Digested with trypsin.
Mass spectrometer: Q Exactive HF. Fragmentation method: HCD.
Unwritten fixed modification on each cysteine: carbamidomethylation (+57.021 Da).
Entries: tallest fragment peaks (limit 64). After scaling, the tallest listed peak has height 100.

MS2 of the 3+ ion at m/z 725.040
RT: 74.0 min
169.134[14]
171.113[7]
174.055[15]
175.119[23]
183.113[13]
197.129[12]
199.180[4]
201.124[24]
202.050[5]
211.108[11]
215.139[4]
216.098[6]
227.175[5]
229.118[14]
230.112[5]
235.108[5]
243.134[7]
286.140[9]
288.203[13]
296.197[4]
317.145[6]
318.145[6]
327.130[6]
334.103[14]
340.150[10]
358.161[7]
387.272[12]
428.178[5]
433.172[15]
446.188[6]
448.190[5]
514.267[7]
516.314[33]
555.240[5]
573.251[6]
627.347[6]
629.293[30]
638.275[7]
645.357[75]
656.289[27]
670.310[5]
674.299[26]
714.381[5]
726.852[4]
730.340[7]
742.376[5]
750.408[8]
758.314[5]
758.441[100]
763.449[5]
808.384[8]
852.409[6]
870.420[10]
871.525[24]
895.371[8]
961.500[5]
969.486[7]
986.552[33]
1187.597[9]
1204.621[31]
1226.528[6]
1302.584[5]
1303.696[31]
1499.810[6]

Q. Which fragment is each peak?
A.
m/z 175.119: y1
m/z 288.203: y2
m/z 387.272: y3
m/z 516.314: y4
m/z 645.357: y5
m/z 758.441: y6
m/z 871.525: y7
m/z 986.552: y8
m/z 1204.621: y9
m/z 1303.696: y10
m/z 1499.810: y12
m/z 750.408: y12^2
m/z 229.118: b2
m/z 358.161: b3
m/z 573.251: b5
m/z 674.299: b6
m/z 870.420: b8
m/z 969.486: b9
m/z 1302.584: b11
m/z 627.347: y5-H2O
m/z 1187.597: y9-NH3
m/z 211.108: b2-H2O
m/z 340.150: b3-H2O
m/z 555.240: b5-H2O
m/z 656.289: b6-H2O
m/z 852.409: b8-H2O
m/z 201.124: a2
m/z 169.134: internal-PV-CO
m/z 197.129: internal-PV
m/z 199.180: internal-IL-CO
m/z 215.139: internal-LE-CO
m/z 216.098: internal-SQ
m/z 227.175: internal-IL
m/z 230.112: internal-QT
m/z 243.134: internal-LE
m/z 296.197: internal-PVV
m/z 317.145: internal-SQT
m/z 318.145: internal-VW[+31.9898]
m/z 334.103: internal-W[+31.9898]D
m/z 433.172: internal-VW[+31.9898]D
m/z 446.188: internal-ESQT
m/z 514.267: internal-PVVW[+31.9898]
m/z 629.293: internal-PVVW[+31.9898]D
m/z 742.376: internal-PVVW[+31.9898]DI

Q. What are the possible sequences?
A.
1) EVESQTPVVW[+31.9898]DILEEVIR	strong, 90%

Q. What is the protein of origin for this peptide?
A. DNA-directed RNA polymerase subunit beta' (rpoC, Q0K607), residues 401 to 418.

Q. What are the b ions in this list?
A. b2, b3, b5, b6, b8, b9 and b11.

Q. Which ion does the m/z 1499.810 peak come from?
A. At m/z 1499.810: y12, corresponding to the last 12 residues (PVVWDILEEVIR), charge 1+.